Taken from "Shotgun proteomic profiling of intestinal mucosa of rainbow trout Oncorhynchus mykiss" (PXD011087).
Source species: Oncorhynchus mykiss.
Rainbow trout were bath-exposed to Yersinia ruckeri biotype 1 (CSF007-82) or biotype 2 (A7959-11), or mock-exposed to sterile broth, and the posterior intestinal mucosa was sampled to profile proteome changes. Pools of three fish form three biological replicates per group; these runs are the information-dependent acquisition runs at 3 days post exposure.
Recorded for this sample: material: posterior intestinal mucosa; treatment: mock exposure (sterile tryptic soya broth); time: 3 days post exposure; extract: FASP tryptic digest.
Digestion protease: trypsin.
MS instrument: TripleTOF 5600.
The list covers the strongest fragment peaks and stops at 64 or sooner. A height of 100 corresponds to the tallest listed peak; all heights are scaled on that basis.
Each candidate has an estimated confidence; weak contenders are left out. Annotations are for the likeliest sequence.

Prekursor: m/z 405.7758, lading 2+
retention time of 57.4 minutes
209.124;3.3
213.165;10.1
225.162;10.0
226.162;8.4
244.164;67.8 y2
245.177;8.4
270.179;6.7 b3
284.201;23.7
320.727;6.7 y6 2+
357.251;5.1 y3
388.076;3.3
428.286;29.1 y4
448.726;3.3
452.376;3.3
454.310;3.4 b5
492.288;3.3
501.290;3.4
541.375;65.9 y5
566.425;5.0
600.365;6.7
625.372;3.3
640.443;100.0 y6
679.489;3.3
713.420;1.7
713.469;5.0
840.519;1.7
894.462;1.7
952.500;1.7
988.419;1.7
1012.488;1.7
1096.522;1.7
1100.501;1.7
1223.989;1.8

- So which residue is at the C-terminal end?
  Lysine [K].

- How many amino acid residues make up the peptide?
  It contains 8 residues.

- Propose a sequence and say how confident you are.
  GLVLALPK - very strong, 99%